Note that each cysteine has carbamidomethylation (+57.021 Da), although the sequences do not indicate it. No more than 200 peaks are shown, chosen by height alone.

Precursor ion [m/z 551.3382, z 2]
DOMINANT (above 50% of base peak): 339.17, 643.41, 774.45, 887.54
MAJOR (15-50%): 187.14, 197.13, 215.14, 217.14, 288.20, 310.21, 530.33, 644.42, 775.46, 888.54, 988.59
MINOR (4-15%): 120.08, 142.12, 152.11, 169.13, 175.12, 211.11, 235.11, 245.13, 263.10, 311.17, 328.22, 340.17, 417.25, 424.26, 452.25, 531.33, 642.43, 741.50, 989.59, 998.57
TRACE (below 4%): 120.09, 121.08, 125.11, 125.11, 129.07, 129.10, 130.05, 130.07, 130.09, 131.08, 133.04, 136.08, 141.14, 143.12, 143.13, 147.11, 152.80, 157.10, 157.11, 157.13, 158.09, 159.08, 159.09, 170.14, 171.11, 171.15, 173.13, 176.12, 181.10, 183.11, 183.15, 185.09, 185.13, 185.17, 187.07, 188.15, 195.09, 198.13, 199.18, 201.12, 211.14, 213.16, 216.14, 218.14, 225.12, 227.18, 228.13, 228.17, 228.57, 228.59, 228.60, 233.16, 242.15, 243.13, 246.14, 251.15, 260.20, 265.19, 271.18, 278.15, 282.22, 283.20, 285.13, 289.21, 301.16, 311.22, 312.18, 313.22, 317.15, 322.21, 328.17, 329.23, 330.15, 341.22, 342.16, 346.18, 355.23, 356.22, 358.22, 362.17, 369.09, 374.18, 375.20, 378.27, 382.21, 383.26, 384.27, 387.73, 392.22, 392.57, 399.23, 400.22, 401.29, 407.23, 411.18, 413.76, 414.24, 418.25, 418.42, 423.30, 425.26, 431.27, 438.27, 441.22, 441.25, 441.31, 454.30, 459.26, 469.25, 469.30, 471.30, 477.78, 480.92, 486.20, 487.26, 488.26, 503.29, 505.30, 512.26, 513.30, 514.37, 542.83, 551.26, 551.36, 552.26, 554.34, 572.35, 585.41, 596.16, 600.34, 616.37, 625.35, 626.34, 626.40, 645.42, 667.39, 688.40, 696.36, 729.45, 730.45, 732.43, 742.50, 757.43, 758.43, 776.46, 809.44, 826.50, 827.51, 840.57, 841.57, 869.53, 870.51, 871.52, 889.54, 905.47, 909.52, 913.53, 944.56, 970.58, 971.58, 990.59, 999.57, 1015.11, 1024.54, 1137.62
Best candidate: LTLMLLELR
Assignment confidence: 99%
Modifications: none | Chemical formula: C50H92N12O13S | Theoretical neutral mass: 1100.6628 Da | Bonds covered: 8 of 8 | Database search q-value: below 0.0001 | Protein: Pericentrin (PCNT, O95613) | Residues: 767-775 | Protein's organism: Homo sapiens | Neutral mass: 1100.662 Da
Ions assigned: y1-18 = 157.11, y1-17 = 158.09, y1 = 175.12, y1 M+1 = 176.12, a2 = 187.14, a2 M+1 = 188.15, b2-18 = 197.13, b2-18 M+1 = 198.13, b2 = 215.14, b2 M+1 = 216.14, int(LM-28) = 217.14, int(LM-28) M+1 = 218.14, int(LE-18) = 225.12, int(LE) = 243.13, int(LM) = 245.13, int(LM) M+1 = 246.14, y2-17 = 271.18, y2 = 288.20, y2 M+1 = 289.21, b3-18 = 310.21, b3-18 M+1 = 311.22, y5^2 = 322.21, int(TLM-18) = 328.17, b3 = 328.22, b3 M+1 = 329.23, int(TLM) = 346.18, int(LLE) = 356.22, int(LML) = 358.22, y6^2 = 387.73, y3-18 = 399.23, y3-17 = 400.22, y3 = 417.25, y3 M+1 = 418.25, a4 = 431.27, b4-18 = 441.25, b4 = 459.26, int(LLEL) = 469.30, int(LMLL) = 471.30, int(MLLE) = 487.26, int(MLLE) M+1 = 488.26, y4-17 = 513.30, y4 = 530.33, y4 M+1 = 531.33, p-17^2 = 542.83, b5-18 = 554.34, b5 = 572.35, y5 = 643.41, y5 M+1 = 644.42, y5 M+2 = 645.42, y6-17 = 757.43, y6-17 M+1 = 758.43, y6 = 774.45, y6 M+1 = 775.46, y6 M+2 = 776.46, y7-18 = 869.53, y7-17 = 870.51, y7-17 M+1 = 871.52, y7 = 887.54, y7 M+1 = 888.54, y7 M+2 = 889.54, y8-18 = 970.58, y8-18 M+1 = 971.58, y8 = 988.59, y8 M+1 = 989.59, y8 M+2 = 990.59
Probable co-eluting peptide: ILDPEGLALGAVIASSK [z=3] - y1 = 147.11, b2 = 227.18, y4 = 392.22, y5 = 505.30, y8 = 732.43, b8 = 809.44

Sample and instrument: Biological source: Homo sapiens. The sample: material: stress granule immunoprecipitate; genotype: FUS P525L; treatment: anti-GFP pull-down (GFP-G3BP1); stress: sodium arsenite 0.5 mM. Digestion was done with trypsin. MS/MS on Orbitrap Exploris 480, fragmentation by HCD.